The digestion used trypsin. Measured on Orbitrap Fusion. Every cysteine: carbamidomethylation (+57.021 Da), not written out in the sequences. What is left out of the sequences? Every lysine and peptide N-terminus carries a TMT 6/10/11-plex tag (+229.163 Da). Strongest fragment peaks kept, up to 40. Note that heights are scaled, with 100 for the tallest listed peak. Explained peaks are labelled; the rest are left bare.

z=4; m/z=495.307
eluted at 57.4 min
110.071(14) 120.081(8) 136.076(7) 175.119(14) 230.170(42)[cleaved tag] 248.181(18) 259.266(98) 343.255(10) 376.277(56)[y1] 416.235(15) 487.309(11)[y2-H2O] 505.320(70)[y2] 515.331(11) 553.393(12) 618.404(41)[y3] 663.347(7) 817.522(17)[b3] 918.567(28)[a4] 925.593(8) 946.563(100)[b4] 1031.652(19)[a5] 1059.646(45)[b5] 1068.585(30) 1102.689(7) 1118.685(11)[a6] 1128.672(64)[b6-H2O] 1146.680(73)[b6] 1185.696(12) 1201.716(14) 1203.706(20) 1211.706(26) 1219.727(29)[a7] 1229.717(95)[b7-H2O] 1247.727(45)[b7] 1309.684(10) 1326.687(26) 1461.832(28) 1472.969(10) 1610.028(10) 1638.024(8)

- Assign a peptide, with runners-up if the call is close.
  KTEEISTIIEK
Probability correct: 99%
Runners-up: none in contention

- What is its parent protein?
  Uncharacterized protein YjjA (yjjA, O34394), residues 17 to 27.

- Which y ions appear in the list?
  y1, y2 and y3.

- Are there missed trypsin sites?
  1, namely after K1.

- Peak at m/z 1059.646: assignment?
  m/z 1059.646 is due to b5, that is, the first 5 residues (KTEEI), charge 1+.